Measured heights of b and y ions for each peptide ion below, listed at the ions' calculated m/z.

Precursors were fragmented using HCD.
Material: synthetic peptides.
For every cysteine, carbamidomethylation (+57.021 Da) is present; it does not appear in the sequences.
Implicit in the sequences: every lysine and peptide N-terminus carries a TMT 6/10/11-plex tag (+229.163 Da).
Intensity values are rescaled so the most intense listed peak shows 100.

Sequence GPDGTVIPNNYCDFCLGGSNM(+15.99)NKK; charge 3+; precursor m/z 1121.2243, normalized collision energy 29
287.192; 7 b1
376.276; 11 y1
499.271; 52 b3
626.858; 4 y7++
655.369; 11 y8++
657.341; 11 b5
711.911; 4 y9++
756.409; 41 b6
865.460; 19 y11++
869.493; 100 b7
1080.589; 7 b9
1194.632; 7 b10
1247.090; 26 y17++
1309.730; 11 y8
1357.695; 4 b11
1422.814; 4 y9
1632.753; 11 b13

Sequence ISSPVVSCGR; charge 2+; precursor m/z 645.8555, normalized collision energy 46
175.119; 56 y1
232.140; 22 y2
343.254; 50 b1
392.171; 15 y3
430.286; 40 b2
479.203; 23 y4
517.318; 100 b3
578.271; 13 y5
614.371; 6 b4
677.340; 5 y6
713.440; 56 b5
774.393; 28 y7
812.508; 9 b6
861.425; 10 y8
899.540; 3 b7
948.457; 28 y9

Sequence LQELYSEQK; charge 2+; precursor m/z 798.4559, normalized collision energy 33
343.254; 93 b1
376.276; 60 y1
471.313; 57 b2
504.334; 63 y2
600.355; 100 b3
633.377; 24 y3
713.440; 75 b4
720.409; 75 y4
876.503; 48 b5
883.472; 57 y5
963.535; 19 b6
996.556; 31 y6
1092.578; 24 b7
1125.599; 20 y7
1220.636; 10 b8
1253.657; 25 y8

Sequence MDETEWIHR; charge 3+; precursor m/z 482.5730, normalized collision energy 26
156.593; 8 y2++
175.119; 26 y1
213.135; 12 y3++
306.174; 33 y4++
312.178; 64 y2
361.211; 8 b1
370.696; 7 y5++
421.219; 9 y6++
425.262; 81 y3
476.238; 37 b2
485.741; 3 y7++
605.280; 62 b3
611.341; 100 y4
636.300; 4 b8++
706.328; 46 b4
740.384; 31 y5
835.370; 85 b5
841.432; 5 y6
1021.450; 18 b6
1134.534; 5 b7

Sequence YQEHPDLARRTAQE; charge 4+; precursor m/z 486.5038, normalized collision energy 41
148.060; 7 y1
276.119; 2 y2
380.707; 7 y6++
386.207; 2 y10+++
393.234; 33 b1
394.200; 11 b4++
416.225; 2 y7++
472.767; 49 y8++
500.240; 10 b6++
521.292; 57 b2
530.281; 18 y9++
556.632; 2 b12+++
578.807; 100 y10++
604.305; 4 y5
647.337; 9 y11++
650.335; 67 b3
711.858; 3 y12++
760.406; 2 y6
775.887; 2 y13++
787.394; 7 b4

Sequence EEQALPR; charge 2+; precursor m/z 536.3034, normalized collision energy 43
175.119; 50 y1
272.172; 43 y2
359.213; 21 b1
385.256; 8 y3
456.293; 10 y4
488.255; 26 b2
584.352; 20 y5
616.314; 76 b3
687.351; 100 b4
713.394; 23 y6
800.435; 29 b5

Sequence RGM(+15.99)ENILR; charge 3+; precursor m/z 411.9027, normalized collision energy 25
175.119; 100 y1
288.203; 20 y2
401.287; 20 y3
417.210; 40 b5++
473.753; 80 b6++
515.330; 40 y4
530.295; 60 b7++

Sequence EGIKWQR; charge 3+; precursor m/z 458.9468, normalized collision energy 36
175.119; 85 y1
303.178; 6 y2
359.213; 15 b1
416.234; 15 b2
423.761; 3 y4++
443.792; 100 b4++
489.257; 6 y3
508.814; 26 y6++
529.318; 12 b3
536.831; 35 b5++
600.861; 41 b6++

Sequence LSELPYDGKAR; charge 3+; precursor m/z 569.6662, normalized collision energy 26
175.119; 6 y1
246.156; 3 y2
330.721; 100 y4++
343.254; 5 b1
388.235; 2 y5++
430.286; 1 b2
518.293; 6 y7++
559.329; 13 b3
574.835; 17 y8++
639.356; 2 y9++
660.435; 1 y4
672.413; 12 b4
682.872; 8 y10++
731.421; 2 b9++
766.940; 6 b10++
1035.578; 1 y7
1047.556; 16 b7

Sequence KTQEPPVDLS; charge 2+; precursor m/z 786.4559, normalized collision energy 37
219.134; 2 y2
521.818; 100 b5++
530.282; 4 y5
570.345; 12 b6++
587.428; 11 b1
619.879; 14 b7++
627.335; 22 y6
677.393; 73 b8++
688.476; 5 b2
733.935; 4 b9++
816.534; 12 b3
945.577; 28 b4
1042.630; 2 b5
1353.778; 2 b8

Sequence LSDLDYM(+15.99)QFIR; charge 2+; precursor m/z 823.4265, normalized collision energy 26
175.119; 27 y1
288.203; 7 y2
343.254; 35 b1
430.286; 8 b2
435.271; 4 y3
545.313; 90 b3
563.330; 5 y4
658.397; 10 b4
773.424; 100 b5
873.429; 56 y6
936.488; 10 b6
988.456; 5 y7
1083.523; 6 b7
1101.540; 41 y8
1211.582; 6 b8
1303.599; 19 y10
1471.734; 10 b10